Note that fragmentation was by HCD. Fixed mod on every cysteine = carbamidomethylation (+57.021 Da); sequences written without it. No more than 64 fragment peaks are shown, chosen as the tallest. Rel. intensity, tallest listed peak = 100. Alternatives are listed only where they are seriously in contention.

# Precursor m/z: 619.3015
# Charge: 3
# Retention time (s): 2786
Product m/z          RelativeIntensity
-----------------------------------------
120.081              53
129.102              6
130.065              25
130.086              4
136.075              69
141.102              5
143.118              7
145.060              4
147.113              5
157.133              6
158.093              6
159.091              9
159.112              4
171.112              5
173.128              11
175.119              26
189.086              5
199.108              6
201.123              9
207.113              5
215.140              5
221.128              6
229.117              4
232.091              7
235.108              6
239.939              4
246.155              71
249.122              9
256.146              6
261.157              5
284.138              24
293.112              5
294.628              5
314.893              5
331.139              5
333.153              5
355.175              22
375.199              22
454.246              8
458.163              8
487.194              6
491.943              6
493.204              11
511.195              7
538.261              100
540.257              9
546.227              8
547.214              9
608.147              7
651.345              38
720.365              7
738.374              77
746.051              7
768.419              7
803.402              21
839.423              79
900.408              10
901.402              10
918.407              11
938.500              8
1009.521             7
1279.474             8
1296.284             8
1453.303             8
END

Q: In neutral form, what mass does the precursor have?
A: First m/z − 1.00728, then × 3: 1854.883 Da.

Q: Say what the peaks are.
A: y1 (175.119), y2 (246.155), y3 (375.199), y4 (538.261), y5 (651.345), y6 (738.374), y7 (839.423), y8 (938.500), y9 (1009.521), b2 (145.060), b3 (232.091), b5 (493.204), b9 (918.407), y1-NH3 (158.093), y6-H2O (720.365), b6-H2O (546.227), b6-NH3 (547.214), b9-H2O (900.408), internal-AV-CO (143.118), internal-AV (171.112), internal-VT-CO (173.128), internal-TS (189.086), internal-VT (201.123), internal-SF-CO (207.113), internal-SF (235.108), internal-PW-CO (256.146), internal-PW (284.138), internal-YE (293.112), internal-FNA (333.153), internal-APW (355.175), internal-PWAV (454.246), Imm-F (120.081), Imm-Y (136.075), Imm-W (159.091)

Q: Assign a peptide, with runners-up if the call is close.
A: SGSFNAPWAVTSLYEAR (0.99)

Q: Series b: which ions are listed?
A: b2, b3, b5 and b9.

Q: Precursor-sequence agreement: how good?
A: The theoretical value, m/z 619.3040, yields a relative error of -4.0 ppm.

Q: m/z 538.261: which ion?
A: At m/z 538.261 the ion is y4, which denotes the last 4 residues (YEAR), charge 1+.

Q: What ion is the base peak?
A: The ion y4 gives the peak at m/z 538.261; it corresponds to the last 4 residues (YEAR), charge 1+.